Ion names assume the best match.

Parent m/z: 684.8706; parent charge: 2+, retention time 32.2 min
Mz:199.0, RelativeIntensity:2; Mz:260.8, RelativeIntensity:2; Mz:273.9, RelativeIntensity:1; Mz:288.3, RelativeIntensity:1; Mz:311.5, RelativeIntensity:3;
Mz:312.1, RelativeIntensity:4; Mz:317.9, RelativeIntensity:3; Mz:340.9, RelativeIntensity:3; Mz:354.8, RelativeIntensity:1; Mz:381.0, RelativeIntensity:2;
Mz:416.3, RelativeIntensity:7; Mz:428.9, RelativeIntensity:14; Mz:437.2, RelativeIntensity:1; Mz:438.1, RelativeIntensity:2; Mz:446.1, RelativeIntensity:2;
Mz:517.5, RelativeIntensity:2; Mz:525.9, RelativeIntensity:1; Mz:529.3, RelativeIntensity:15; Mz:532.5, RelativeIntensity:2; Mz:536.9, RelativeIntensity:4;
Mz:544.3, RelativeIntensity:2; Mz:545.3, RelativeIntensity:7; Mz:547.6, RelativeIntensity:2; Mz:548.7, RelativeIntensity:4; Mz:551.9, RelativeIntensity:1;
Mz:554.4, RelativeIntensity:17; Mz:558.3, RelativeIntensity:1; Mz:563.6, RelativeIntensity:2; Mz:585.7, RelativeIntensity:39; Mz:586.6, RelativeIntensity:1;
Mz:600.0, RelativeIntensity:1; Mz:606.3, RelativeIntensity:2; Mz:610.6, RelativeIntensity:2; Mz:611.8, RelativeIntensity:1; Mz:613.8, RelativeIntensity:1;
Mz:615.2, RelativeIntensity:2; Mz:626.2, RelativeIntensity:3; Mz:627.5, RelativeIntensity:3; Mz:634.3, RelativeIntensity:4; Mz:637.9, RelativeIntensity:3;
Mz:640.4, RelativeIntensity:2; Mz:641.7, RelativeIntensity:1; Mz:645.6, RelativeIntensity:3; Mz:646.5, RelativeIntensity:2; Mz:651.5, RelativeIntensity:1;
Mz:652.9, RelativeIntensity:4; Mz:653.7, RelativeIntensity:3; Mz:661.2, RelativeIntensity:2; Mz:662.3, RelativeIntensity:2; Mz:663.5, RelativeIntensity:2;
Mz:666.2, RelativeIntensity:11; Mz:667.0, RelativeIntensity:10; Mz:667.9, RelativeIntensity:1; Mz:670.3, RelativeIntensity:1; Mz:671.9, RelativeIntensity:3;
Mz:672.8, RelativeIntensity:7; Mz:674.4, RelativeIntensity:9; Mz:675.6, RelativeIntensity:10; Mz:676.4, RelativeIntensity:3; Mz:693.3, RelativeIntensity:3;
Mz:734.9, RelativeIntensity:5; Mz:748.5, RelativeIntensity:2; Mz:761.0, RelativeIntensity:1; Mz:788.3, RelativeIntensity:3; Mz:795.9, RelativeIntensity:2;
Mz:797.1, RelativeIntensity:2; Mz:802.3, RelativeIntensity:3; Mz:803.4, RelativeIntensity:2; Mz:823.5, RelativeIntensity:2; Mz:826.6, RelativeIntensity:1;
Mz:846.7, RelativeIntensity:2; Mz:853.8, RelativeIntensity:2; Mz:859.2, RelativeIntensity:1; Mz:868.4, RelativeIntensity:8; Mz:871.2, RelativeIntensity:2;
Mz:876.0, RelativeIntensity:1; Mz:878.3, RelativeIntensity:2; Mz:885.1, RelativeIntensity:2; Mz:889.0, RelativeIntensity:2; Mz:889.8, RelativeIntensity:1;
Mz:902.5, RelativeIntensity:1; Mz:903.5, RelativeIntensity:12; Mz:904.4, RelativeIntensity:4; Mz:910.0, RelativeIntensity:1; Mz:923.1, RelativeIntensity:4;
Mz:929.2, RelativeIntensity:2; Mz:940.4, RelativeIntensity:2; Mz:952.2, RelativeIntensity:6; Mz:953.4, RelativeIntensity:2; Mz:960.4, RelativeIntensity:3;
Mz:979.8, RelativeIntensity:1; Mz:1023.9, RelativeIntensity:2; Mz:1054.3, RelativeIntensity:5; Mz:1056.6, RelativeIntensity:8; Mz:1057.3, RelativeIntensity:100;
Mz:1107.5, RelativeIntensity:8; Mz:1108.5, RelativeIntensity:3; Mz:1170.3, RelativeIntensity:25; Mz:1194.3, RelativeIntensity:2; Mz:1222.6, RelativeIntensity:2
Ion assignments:
634.3 → y6+
960.4 → y8+ +YY
1057.3 → y9+ +P
529.3 → y9++
1170.3 → y10+ +L
585.7 → y10++
199.0 → b2+ +VV
312.1 → b3+ +L
923.1 → b8+
1054.3 → b9+ +M
428.9 → y4-NH3+
554.4 → b5-H2O+
381.0 → a4+
675.6 → precursor-H2O++
Peptide matches:
- VVLPYYSTMPAK - high, 95%
PTMs: none; Elemental formula: C65H101N13O17S; Calculated monoisotopic mass: 1367.7159 Da; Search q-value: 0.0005; Taxon: Trichococcus patagoniensis; Neutral mass: 1367.727 Da; Order not shown by the fragments: S7-T8, P10-K12

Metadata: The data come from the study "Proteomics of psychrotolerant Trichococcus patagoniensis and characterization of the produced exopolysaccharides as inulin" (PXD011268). The sample was sourced from Trichococcus patagoniensis. Sample conditions: strain: DSM 18806T; material: cells; treatment: growth at 30 °C; extract: French press lysate, in-gel tryptic digest; fraction: gel slice b. Peptides were produced with trypsin as the protease. The fragmentation method was CID, and the measurements were made on LTQ Orbitrap. MS2 resolution: low (0.5 m/z tolerance).